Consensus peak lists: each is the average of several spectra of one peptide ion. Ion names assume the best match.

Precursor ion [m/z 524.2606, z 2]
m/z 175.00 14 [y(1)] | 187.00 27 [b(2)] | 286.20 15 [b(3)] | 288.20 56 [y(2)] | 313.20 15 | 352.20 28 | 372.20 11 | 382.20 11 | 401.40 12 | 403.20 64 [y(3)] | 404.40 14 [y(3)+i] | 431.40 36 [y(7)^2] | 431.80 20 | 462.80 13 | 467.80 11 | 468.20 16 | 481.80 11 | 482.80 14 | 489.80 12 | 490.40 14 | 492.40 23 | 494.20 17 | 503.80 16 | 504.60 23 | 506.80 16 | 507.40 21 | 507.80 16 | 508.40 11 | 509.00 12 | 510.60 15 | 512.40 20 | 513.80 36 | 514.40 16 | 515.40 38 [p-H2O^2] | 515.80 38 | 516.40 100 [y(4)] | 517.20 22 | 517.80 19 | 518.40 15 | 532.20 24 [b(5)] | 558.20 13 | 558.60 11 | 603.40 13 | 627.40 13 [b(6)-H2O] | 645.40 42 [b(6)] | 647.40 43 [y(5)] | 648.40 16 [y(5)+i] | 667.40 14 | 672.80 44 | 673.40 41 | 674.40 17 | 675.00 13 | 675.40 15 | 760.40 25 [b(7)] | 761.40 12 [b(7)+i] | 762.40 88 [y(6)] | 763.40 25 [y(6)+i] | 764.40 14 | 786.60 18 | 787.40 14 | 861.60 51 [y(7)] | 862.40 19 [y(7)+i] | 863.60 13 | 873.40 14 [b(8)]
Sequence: GEVDMLDIR, secure
Mods: none
Theoretical neutral mass: 1046.5066 Da
Order taken from the database: G1-E2

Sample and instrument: The sample was obtained from Danio rerio. Fragmentation mode: CID. Expect fragment mass errors of up to 0.5 m/z.